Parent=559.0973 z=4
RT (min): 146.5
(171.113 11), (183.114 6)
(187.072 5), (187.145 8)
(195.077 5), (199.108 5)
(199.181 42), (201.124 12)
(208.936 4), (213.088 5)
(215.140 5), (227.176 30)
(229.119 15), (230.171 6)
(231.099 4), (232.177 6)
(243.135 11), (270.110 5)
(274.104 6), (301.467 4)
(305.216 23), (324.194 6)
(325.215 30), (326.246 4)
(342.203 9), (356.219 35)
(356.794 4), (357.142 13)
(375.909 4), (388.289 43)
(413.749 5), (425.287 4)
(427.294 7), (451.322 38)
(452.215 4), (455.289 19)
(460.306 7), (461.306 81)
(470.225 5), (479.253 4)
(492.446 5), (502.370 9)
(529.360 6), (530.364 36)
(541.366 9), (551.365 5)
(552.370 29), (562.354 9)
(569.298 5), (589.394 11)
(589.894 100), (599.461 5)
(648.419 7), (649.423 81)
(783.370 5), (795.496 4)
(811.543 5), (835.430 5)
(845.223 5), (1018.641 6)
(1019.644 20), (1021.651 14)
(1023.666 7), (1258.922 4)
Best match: LLEVLSGETLPK(tmtpro)PTK(tmtpro)
Estimated probability: 0.99
Next best: n/a
Chemical formula: C90[13C]14H179N19[15N]4O29
Bond coverage: 8 of 14
Protein match: Spectrin beta chain (Sptbn2, Q68FG2)
Protein positions: 94-108
Protein's organism: Mus musculus
Observed mass: 2232.360 Da
Residues the ladder does not order: L5-L10
Annotated peaks: 589.894 y5++, 649.423 y3, 199.181 a2, 451.322 y1, 530.364 internal PK(tmtpro), 356.219 b3, 325.215 y3++, 227.176 b2, 552.370 y2, 305.216 whole tag, 455.289 b4, 229.119 internal EV, 201.124 internal LS, 243.135 internal LE, 171.113 internal PT-CO, 502.370 internal PK(tmtpro)-CO, 541.366 y4++, 342.203 internal LEV, 187.145 internal TL-CO, 427.294 a4, 324.194 internal LEV-H2O, 183.114 internal LS-H2O, 274.104 internal SGE, 213.088 internal ET-H2O, 199.108 internal PT, 215.140 internal TL, 187.072 internal GE, 231.099 internal ET

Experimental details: The sample material stems from Mus musculus. Cortex synaptic (Triton-insoluble) fraction; urea/thiourea extraction, barocycler trypsin digestion, TMTpro 16plex labelling, high-pH reversed-phase fractionation with concatenation; nanoLC C18 on Orbitrap Eclipse with FAIMS (CV -45/-60/-75), HCD MS2. Digestion was done with trypsin.